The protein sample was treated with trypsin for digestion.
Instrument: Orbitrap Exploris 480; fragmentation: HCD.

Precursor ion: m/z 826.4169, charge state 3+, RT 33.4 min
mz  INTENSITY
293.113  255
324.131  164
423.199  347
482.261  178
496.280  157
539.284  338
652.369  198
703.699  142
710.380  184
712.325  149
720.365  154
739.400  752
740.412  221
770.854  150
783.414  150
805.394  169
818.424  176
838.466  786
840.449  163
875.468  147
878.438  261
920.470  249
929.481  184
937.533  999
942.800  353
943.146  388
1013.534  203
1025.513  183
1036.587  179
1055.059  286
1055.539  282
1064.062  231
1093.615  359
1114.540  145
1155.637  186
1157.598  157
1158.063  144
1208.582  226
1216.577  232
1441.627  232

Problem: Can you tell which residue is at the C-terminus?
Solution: That is lysine (K).

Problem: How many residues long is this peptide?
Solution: Number of residues: 24.

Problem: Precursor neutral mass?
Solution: 2476.229 Da, from (m/z − 1.00728) × 3.

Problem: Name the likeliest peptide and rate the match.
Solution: GEHVPSLSAFDDEGVVVSLGTFSK (probable)

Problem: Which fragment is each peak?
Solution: y(9) 937.533; y(8) 838.466; y(7) 739.400; y(11) 1093.615; b(4) 423.199; y(5) 539.284; b(9) 878.438; b(14) 1441.627; y(6) 652.369; b(10) 1025.513; y(10) 1036.587; y(4) 482.261; b(3) 324.131; b(7) 720.365; b(15)(2+) 770.854

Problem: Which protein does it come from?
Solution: PLP-dependent aminotransferase family protein (HNV28_06530, A0A7Y4MQ04), residues 225 to 248.

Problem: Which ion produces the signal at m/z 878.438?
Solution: The peak at m/z 878.438 is the ion b(9), which here means the first 9 residues (GEHVPSLSA), charge 1+.

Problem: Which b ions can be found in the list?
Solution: b3, b4, b7, b9, b10, b14 and b15.

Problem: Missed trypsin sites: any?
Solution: Count: 0.